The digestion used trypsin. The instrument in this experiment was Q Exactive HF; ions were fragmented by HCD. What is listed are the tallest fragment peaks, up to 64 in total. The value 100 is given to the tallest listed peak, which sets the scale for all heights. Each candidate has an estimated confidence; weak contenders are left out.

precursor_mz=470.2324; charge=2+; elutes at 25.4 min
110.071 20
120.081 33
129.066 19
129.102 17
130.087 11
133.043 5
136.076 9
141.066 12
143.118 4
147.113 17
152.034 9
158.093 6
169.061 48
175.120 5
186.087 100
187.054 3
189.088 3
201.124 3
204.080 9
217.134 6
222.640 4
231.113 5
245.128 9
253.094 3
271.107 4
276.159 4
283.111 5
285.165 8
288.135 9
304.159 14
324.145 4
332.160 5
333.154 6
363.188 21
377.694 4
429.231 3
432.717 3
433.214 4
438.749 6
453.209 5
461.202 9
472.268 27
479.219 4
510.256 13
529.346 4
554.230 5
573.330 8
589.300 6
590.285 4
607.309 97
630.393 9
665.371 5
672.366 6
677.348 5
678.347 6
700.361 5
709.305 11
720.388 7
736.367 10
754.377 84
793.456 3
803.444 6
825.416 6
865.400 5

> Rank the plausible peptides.
GQFPFSEK
How sure: 99%

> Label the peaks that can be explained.
147.11 = y1, 276.16 = y2, 363.19 = y3, 510.26 = y4, 607.31 = y5, 304.16 = y5²⁺, 754.38 = y6, 377.69 = y6²⁺, 186.09 = b2, 333.15 = b3, 129.10 = y1-H2O, 130.09 = y1-NH3, 589.30 = y5-H2O, 590.29 = y5-NH3, 736.37 = y6-H2O, 432.72 = y7-H2O²⁺, 169.06 = b2-NH3, 158.09 = a2, 217.13 = FP-CO internal, 245.13 = FP internal, 332.16 = PFS internal, 461.20 = PFSE internal, 120.08 = imm(F)